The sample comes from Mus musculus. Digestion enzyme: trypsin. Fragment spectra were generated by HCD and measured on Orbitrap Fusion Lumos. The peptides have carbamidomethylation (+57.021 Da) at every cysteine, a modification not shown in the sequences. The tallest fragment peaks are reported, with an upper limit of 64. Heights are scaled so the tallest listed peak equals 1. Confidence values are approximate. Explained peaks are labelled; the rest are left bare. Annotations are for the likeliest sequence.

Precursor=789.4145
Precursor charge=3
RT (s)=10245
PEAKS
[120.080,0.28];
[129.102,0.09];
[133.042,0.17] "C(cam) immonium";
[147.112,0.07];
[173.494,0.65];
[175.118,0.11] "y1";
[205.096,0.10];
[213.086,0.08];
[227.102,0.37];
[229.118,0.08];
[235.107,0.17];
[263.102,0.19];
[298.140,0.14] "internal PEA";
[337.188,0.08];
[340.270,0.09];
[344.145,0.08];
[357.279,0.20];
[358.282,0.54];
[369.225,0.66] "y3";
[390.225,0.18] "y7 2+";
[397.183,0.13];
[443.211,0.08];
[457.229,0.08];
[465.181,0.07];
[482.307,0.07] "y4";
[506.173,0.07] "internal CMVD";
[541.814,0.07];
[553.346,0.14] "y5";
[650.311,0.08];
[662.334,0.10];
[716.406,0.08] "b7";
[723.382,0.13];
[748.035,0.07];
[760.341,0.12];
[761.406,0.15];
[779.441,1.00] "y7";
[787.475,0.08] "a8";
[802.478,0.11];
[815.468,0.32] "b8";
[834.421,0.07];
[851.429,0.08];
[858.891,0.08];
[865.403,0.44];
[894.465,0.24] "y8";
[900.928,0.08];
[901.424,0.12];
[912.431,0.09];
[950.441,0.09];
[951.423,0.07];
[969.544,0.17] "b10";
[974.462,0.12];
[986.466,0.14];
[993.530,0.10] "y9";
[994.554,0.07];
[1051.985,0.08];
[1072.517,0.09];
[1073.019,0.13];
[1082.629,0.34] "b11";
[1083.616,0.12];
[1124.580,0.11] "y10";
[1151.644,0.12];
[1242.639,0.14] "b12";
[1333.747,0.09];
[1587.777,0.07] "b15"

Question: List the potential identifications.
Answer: {"VPPPLPDVPGICMVDPEALPPR": "99%"}